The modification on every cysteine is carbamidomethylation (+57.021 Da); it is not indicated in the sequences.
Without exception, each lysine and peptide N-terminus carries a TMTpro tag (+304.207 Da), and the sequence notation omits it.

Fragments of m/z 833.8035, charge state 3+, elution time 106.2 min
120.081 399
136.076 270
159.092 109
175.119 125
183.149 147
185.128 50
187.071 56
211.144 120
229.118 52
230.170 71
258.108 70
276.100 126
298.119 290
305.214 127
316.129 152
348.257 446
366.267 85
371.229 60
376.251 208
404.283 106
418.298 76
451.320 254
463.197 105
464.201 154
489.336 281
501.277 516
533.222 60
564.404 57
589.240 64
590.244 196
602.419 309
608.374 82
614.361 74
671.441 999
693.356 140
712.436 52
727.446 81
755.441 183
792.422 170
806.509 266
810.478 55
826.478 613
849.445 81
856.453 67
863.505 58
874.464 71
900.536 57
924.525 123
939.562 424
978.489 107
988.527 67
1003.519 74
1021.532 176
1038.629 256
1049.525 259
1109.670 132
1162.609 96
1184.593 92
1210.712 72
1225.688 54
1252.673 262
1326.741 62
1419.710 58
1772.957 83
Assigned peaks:
- b5, 826.478
- y5, 501.277
- b6, 939.562
- imm. F, 120.081
- b7, 1038.629
- b4, 755.441
- b8, 1109.670
- tag ion, 305.214
- y1, 175.119
- y9-CH4SO, 924.525
- b1, 404.283
- b14, 1772.957
- b3, 608.374
- y7, 727.446
- y6, 614.361
- b9, 1210.712
- y9, 988.527
- y13-CH4SO, 1326.741
- y8-CH4SO, 810.478
- y12-CH4SO, 1225.688
Proposed peptides:
- VFGFAIVATSTLNM(+15.99)LIPSAAR (0.99)
Modified residues: oxidation on M14
Precursor error: -0.2 ppm
Bonds covered: 13 of 20
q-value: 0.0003
From protein: Vesicular glutamate transporter 1 (Slc17a7, Q62634)
Protein's organism: Rattus norvegicus
Precursor neutral mass: 2498.389 Da

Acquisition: Sample origin: Rattus norvegicus. The sample: material: hippocampus; time: aged (70 weeks old at start); tmt mix: ethanol gavage and water gavage rats; fraction: 20. The digestion used trypsin. Spectra from Q Exactive HF.